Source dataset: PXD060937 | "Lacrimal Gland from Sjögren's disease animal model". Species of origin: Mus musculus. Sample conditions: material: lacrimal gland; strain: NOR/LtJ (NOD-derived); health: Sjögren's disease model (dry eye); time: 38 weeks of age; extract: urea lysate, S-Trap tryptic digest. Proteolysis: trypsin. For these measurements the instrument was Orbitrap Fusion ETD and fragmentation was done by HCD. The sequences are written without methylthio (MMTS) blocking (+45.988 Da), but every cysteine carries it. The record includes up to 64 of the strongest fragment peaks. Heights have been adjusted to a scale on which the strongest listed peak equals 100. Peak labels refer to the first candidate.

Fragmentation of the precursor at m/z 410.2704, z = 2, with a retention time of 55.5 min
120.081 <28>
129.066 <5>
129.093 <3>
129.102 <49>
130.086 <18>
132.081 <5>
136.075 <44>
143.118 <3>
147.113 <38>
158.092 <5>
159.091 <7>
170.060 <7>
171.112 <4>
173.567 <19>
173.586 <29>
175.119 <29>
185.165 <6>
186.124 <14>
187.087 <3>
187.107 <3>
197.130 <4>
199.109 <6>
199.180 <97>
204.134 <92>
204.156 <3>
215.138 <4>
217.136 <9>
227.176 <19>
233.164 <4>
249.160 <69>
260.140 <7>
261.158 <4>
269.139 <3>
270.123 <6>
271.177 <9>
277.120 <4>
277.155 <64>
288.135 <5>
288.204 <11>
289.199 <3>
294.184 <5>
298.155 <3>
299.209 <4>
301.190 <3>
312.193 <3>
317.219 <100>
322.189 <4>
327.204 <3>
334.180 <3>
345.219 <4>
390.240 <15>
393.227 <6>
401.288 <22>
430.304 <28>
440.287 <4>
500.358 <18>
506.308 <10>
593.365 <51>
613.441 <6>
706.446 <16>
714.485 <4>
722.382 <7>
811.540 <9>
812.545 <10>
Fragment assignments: y1+ at 147.113, y2+ at 204.134, y3+ at 317.219, y4+ at 430.304, y5+ at 593.365, y6+ at 706.446, b2+ at 227.176, b3+ at 390.240, y1-H2O+ at 129.102, y1-NH3+ at 130.086, y2-H2O+ at 186.124, y2-NH3+ at 187.107, y3-H2O+ at 299.209, y6-NH3++ at 345.219, a2+ at 199.180, internal-LG-CO at 143.118, internal-LG at 171.112, internal-LY-CO at 249.160, internal-LY at 277.155, Imm-Y at 136.075
Best match: LLYILGK
Certainty: confident
PTMs: none; Calculated mass: 818.5266 Da; Error: -0.4 ppm; Matched intensity: 68%; Bond coverage: 6 of 6; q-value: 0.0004; Observed mass: 818.526 Da